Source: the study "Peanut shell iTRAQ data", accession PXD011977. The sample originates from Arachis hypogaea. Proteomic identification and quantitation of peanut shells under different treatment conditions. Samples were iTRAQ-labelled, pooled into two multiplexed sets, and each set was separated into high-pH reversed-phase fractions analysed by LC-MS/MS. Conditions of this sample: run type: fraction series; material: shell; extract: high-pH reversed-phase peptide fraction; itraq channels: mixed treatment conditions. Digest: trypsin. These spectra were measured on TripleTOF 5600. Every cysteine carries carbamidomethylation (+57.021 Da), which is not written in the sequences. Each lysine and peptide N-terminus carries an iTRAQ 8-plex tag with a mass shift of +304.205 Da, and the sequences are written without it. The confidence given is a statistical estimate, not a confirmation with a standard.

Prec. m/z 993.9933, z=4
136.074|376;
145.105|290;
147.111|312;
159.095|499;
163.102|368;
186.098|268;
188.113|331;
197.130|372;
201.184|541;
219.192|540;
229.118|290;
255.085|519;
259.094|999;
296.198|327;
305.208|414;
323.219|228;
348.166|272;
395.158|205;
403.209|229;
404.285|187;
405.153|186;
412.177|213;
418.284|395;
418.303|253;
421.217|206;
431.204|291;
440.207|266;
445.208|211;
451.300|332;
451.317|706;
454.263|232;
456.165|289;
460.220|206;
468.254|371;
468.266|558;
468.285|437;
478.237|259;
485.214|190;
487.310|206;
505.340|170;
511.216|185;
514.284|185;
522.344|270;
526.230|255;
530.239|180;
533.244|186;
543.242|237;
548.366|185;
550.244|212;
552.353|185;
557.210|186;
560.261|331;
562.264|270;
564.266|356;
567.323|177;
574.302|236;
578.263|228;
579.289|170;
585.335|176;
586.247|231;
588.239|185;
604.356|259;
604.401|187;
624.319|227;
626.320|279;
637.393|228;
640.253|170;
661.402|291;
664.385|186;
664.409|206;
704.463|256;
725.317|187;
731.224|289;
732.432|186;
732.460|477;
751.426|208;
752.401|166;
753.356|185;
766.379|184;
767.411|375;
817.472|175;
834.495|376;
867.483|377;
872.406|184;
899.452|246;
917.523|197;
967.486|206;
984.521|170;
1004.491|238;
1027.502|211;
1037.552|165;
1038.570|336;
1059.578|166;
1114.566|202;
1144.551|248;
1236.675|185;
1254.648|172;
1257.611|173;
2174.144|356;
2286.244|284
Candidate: LSVGAPENDCDITPVVSESSANFIEGLVMDAK (60%)
Observed mass: 3971.944 Da
Identified fragments: [(418.303, "b1"), (451.317, "y1"), (487.310, "b2-H2O"), (505.340, "b2"), (604.401, "b3"), (637.393, "y3"), (704.463, "a5"), (732.460, "b5"), (867.483, "y5")]